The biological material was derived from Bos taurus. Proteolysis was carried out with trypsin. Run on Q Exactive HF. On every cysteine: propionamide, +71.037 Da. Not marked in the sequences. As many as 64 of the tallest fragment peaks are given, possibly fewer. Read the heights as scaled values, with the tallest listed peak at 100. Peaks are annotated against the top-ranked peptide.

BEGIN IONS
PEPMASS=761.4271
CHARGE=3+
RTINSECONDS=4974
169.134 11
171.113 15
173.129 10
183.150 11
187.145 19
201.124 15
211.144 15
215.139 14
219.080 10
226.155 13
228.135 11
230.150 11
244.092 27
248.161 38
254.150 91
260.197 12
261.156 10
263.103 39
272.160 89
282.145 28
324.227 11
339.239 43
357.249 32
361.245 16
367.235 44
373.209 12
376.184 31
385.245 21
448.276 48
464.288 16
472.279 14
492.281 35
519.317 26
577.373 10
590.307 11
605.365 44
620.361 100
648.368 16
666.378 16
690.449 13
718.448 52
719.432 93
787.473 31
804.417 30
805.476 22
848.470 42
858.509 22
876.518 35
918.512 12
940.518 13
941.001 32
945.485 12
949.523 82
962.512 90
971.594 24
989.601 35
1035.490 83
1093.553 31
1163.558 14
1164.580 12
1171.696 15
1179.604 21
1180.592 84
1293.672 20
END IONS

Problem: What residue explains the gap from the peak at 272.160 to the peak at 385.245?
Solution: A gap of 113.085 fits leucine or isoleucine (L/I), residue mass 113.084.

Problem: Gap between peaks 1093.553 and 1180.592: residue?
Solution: It works out to 87.039, which fits serine (S) (residue mass 87.032).

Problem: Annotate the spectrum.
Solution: 248.161 is y(2), 361.245 is y(3), 448.276 is y(4), 519.317 is y(5), 620.361 is y(6), 719.432 is y(7), 848.470 is y(8), 962.512 is y(9), 1093.553 is y(10), 1180.592 is y(11), 1293.672 is y(12), 949.523 is y(18)++, 171.113 is b(2), 272.160 is b(3), 385.245 is b(4), 666.378 is b(7), 876.518 is b(9), 989.601 is b(10), 230.150 is y(2)-H2O, 945.485 is y(9)-NH3, 1163.558 is y(11)-NH3, 940.518 is y(18)-H2O++, 941.001 is y(18)-NH3++, 254.150 is b(3)-H2O, 367.235 is b(4)-H2O, 464.288 is b(5)-H2O, 648.368 is b(7)-H2O, 858.509 is b(9)-H2O, 971.594 is b(10)-H2O, 1171.696 is b(12)-H2O, 357.249 is a(4), 173.129 is int LS-CO, 183.150 is int LP-CO, 187.145 is int TL-CO, 201.124 is int LS, 211.144 is int LP, 215.139 is int TL, 219.080 is int SM, 244.092 is int NE, 282.145 is int PPS, 324.227 is int PLL, 373.209 is int TASL, 492.281 is int PPSPL, 605.365 is int PPSPLL

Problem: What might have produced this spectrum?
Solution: LGTLPPSPLLLSMNEVTASLTK - 0.99

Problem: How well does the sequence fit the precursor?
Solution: From the calculated m/z, 761.4274, an error of -0.4 ppm follows.

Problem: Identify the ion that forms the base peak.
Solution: The peak at m/z 620.361 is the ion y(6), which here means the last 6 residues (TASLTK), charge 1+.

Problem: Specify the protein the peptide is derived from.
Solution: Tubulointerstitial nephritis antigen (TINAG, Q3SZI1), residues 192 to 213.